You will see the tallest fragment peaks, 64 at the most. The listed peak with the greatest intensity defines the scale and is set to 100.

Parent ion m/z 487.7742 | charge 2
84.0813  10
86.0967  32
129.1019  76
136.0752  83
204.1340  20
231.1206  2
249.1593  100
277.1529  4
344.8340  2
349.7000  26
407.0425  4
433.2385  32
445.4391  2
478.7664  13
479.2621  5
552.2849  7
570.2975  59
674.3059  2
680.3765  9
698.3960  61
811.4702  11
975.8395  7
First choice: YIKHTQGK, probability 0.99
Chemical formula: C44H71N13O12; Intensity explained: 97%; Backbone bonds with an ion: 5 of 7; Protein's organism: Pseudomonas putida; Observed mass: 973.534 Da
Explained peaks:
84.0813  10 [Imm-K-NH3]
86.0967  32 [Imm-L/I]
129.1019  76 [y1-H2O]
136.0752  83 [Imm-Y]
204.1340  20 [y2]
231.1206  2 [none]
249.1593  100 [a2]
277.1529  4 [b2]
344.8340  2 [none]
349.7000  26 [y6(2+)]
407.0425  4 [none]
433.2385  32 [y4]
445.4391  2 [none]
478.7664  13 [precursor-H2O(2+)]
479.2621  5 [precursor-NH3(2+)]
552.2849  7 [y5-H2O]
570.2975  59 [y5]
674.3059  2 [none]
680.3765  9 [y6-H2O]
698.3960  61 [y6]
811.4702  11 [y7]
975.8395  7 [none]

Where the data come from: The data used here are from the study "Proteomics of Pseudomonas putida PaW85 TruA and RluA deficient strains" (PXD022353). Source species: Pseudomonas putida KT2440. Experimental condition: strain: PaW85 (KT2440 isogenic); material: whole cells; genotype: wild type; medium: M9 glucose + casamino acids; time: mid-log phase. Cleavage enzyme: trypsin. Spectrometer: LTQ Orbitrap XL.